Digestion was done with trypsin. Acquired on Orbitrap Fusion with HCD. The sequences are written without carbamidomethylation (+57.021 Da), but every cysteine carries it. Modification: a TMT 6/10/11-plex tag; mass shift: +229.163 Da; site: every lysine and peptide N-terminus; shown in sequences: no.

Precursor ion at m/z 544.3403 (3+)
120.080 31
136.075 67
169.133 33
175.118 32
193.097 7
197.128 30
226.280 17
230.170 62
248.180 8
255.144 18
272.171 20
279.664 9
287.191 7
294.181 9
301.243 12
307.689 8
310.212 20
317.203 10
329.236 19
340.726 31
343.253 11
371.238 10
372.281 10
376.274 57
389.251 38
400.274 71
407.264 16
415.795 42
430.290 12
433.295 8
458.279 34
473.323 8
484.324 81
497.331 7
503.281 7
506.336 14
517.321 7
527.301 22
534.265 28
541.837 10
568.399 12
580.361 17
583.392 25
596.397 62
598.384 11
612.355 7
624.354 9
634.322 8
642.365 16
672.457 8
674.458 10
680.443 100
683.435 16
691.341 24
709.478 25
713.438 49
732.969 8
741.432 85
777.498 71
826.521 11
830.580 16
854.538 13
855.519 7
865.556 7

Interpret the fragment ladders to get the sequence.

The precursor ion (m/z 544.3403, charge 3+) has a neutral mass of 1629.999 Da.

From a start of water plus a proton (19.018), the y ions read from the C-terminal end:
y1 175.118: +156.100 = R
y2 272.171: +97.053 = P
y3 371.238: +99.067 = V
y4 484.324: +113.086 = L/I
y5 583.392: +99.068 = V
y6 680.443: +97.051 = P
y7 777.498: +97.055 = P
From the final y ion to the full peptide (MH+): 853.51 = a gap (residues unknown)

In the b series, reading runs from the N-terminus and begins at a proton (1.007):
b1 329.236: +328.229 = V with the terminal +229.16
b2 458.279: +129.043 = E
b4 642.365: +184.086 = a gap that fits P + S (order open)
b5 741.432: +99.067 = V

The complement of y 777.498 lies 113.08 from b 741.432: L/I

The steps fix VE{184.086}VLPPVLVPR, where a mass stands for residues that they leave open. L is written for L/I.

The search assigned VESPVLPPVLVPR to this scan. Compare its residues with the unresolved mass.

SP weighs 184.085, for the gap of 184.086.
Total: 1630.002 Da calculated, 1629.999 Da from the precursor.

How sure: 0.99
Ion assignments: 169.13 internal PV-CO; 175.12 y_1+; 197.13 internal PV; 230.17 cleaved tag; 255.14 y_2-NH3+; 272.17 y_2+; 294.18 internal PPV; 301.24 a_1+; 310.21 internal PVL; 329.24 b_1+; 340.73 y_6++; 371.24 y_3+; 389.25 y_7++; 407.26 internal PVLP; 430.29 a_2+; 458.28 b_2+; 484.32 y_4+; 506.34 internal PPVLV; 517.32 a_3+; 527.30 b_3-H2O+; 583.39 y_5+; 624.35 b_4-H2O+; 642.37 b_4+; 680.44 y_6+; 713.44 a_5+; 741.43 b_5+; 777.50 y_7+